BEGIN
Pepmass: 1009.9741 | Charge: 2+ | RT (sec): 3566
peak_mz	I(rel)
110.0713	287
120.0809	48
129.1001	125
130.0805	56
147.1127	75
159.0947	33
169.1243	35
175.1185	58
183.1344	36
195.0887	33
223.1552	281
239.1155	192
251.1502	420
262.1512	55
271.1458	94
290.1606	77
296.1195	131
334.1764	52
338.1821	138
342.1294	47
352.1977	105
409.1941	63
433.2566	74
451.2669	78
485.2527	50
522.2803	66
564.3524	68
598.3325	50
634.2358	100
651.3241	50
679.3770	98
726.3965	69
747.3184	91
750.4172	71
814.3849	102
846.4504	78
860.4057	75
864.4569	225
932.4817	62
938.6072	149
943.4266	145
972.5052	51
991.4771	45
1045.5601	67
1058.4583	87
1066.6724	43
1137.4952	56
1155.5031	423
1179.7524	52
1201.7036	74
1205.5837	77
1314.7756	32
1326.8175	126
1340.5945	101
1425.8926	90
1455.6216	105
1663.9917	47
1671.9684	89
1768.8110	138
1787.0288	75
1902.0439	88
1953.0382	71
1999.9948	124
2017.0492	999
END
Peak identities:
mz,ion
147.1127,y1
409.1941,y3
522.2803,y4
651.3241,y5
814.3849,y6
943.4266,y7
1058.4583,y8
1155.5031,y9
1340.5945,y11
1455.6216,y12
1768.8110,y15
251.1502,b2
352.1977,b3
451.2669,b4
564.3524,b5
679.3770,b6
750.4172,b7
864.4569,b8
1205.5837,b11
1137.4952,y9-H2O
433.2566,b4-H2O
846.4504,b8-H2O
223.1552,a2
342.1294,int PN(deam)E
634.2358,int PN(deam)EYE
747.3184,int PN(deam)EYEL
110.0713,imm. H
Top hit: HLTVLDANPN(deam)EYELLC(mmts)K (prob. 99%)
PTMs: deamidation on N10 and methylthio (MMTS) blocking on C16; Theoretical neutral mass: 2017.9489 Da; Error: -7.6 ppm; Intensity explained: 49%; Bonds covered: 14 of 16; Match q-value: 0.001; Measured neutral mass: 2017.934 Da; Residues the ladder does not order: H1-L2, L15-C16

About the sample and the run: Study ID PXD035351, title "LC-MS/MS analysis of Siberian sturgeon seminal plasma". Source species: Acipenser baerii. The sample: material: seminal plasma; treatment: LH-RH injection. Protease used: trypsin. The instrument in this experiment was Orbitrap Exploris 480.